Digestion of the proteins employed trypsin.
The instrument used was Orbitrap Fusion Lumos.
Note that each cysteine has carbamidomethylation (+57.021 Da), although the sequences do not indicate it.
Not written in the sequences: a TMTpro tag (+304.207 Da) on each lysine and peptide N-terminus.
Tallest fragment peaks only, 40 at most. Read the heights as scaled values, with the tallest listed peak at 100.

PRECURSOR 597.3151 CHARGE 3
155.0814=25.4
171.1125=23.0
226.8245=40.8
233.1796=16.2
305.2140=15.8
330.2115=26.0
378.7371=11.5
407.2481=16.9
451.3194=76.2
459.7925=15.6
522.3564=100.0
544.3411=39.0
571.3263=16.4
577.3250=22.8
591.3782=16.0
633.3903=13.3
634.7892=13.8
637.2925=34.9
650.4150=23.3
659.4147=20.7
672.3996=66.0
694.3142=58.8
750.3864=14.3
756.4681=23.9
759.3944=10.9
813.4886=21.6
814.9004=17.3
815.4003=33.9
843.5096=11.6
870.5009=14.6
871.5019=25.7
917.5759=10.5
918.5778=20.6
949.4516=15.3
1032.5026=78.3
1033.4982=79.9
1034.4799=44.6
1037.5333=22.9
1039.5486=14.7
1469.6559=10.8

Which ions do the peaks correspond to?
451.3194 = y1, 522.3564 = y2, 659.4147 = y3, 330.2115 = y3++, 756.4681 = y4, 378.7371 = y4++, 813.4886 = y5, 407.2481 = y5++, 577.3250 = y8++, 637.2925 = b3, 694.3142 = b4, 634.7892 = b9++, 155.0814 = internal-GP, 305.2140 = intact tag

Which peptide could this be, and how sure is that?
GCDGPWGPHAK
P(correct): 0.99

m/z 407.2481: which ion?
m/z 407.2481 is assigned as y5++, that is, the last 5 residues (GPHAK), charge 2+.